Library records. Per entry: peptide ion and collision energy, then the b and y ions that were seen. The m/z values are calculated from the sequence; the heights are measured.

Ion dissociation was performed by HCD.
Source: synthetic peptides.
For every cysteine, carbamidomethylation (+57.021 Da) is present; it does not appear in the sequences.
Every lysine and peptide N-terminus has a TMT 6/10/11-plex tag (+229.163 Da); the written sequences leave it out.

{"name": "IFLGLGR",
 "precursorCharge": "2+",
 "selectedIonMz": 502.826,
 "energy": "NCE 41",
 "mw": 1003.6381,
 "peaks": [[175.1190,0.74,"y1"],[232.1404,0.10,"y2"],[343.2543,0.54,"b1"],[345.2245,0.04,"y3"],[402.2459,0.20,"y4"],[490.3227,0.81,"b2"],[515.3300,0.21,"y5"],[603.4067,0.43,"b3"],[660.4282,1.00,"b4"],[662.3984,0.51,"y6"],[773.5123,0.12,"b5"]]}

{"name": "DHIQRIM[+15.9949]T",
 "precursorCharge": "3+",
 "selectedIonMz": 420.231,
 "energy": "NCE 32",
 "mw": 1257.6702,
 "peaks": [[120.0655,0.06,"y1"],[241.6317,0.25,"b2(2+)"],[267.1009,0.04,"y2"],[298.1737,0.03,"b3(2+)"],[345.1971,0.39,"b1"],[362.2030,0.05,"b4(2+)"],[440.2535,0.22,"b5(2+)"],[482.2561,1.00,"b2"],[496.7956,0.08,"b6(2+)"],[536.2861,0.06,"y4"],[570.3133,0.03,"b7(2+)"],[595.3401,0.07,"b3"],[664.3447,0.30,"y5"],[723.3987,0.03,"b4"],[777.4287,0.06,"y6"]]}

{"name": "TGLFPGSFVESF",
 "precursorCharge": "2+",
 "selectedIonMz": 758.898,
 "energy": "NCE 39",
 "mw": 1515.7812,
 "peaks": [[166.0863,0.29,"y1"],[253.1183,0.17,"y2"],[331.2179,0.04,"b1"],[388.2393,0.10,"b2"],[501.3234,0.47,"b3"],[648.3918,1.00,"b4"],[745.4446,0.01,"b5"],[802.4661,0.11,"b6"],[869.4039,0.01,"y8"],[889.4981,0.33,"b7"],[1036.5665,0.24,"b8"],[1135.6349,0.04,"b9"],[1264.6775,0.02,"b10"]]}

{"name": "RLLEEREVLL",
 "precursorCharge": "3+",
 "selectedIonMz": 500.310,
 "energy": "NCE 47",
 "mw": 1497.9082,
 "peaks": [[132.1019,0.79,"y1"],[193.6393,0.95,"b1(2+)"],[245.1860,0.24,"y2"],[250.1813,0.16,"b2(2+)"],[306.7234,0.21,"b3(2+)"],[344.2544,0.53,"y3"],[371.2447,0.74,"b4(2+)"],[386.2713,0.24,"b1"],[435.7660,1.00,"b5(2+)"],[499.3554,0.08,"b2"],[513.8165,0.39,"b6(2+)"],[557.3293,0.13,"y9(2+)"],[578.3378,0.24,"b7(2+)"],[627.8720,0.05,"b8(2+)"],[741.4821,0.24,"b4"],[758.4407,0.16,"y6"],[870.5247,0.39,"b5"],[887.4833,0.29,"y7"],[1000.5673,0.18,"y8"],[1113.6514,0.08,"y9"]]}